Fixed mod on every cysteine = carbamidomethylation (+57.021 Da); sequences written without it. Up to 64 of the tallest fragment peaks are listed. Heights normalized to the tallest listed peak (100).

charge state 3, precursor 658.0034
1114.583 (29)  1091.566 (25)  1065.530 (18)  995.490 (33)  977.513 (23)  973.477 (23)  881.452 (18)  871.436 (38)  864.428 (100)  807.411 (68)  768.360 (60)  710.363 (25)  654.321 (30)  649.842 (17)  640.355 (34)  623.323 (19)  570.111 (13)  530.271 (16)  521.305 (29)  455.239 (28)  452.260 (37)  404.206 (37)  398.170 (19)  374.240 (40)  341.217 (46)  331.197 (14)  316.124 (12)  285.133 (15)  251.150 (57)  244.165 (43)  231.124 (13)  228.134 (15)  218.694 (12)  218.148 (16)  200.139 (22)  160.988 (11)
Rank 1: LHSTSQNINLGPSGNPHAK
Estimated confidence: confident, 99%
Calculated monoisotopic mass: 1970.9922 Da
Bonds covered: 11 of 18
Species: Homo sapiens
Measured neutral mass: 1970.988 Da
Fragment annotation:
218.148: y2 +AK
452.260: y4 +PH
623.323: y6 +GN
710.363: y7 +S
807.411: y8 +P
404.206: y8²⁺
864.428: y9 +G
977.513: y10 +L
1091.566: y11 +N
251.150: b2 +LH
654.321: b6
768.360: b7 +N
881.452: b8 +I
995.490: b9 +N
200.139: y2-H2O
228.134: int. NI
341.217: int. INL

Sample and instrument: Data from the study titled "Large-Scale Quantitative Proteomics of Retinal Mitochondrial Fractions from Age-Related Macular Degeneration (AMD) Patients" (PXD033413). Taxon: Homo sapiens. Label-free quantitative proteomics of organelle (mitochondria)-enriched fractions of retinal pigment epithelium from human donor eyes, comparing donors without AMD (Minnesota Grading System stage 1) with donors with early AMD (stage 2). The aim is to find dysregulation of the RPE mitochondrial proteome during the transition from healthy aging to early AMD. The sample: material: retinal pigment epithelium, organelle-enriched fraction; clinical group: early AMD (Minnesota Grading System stage 2). The digest was prepared with trypsin. Instrument of acquisition: Orbitrap Fusion Lumos.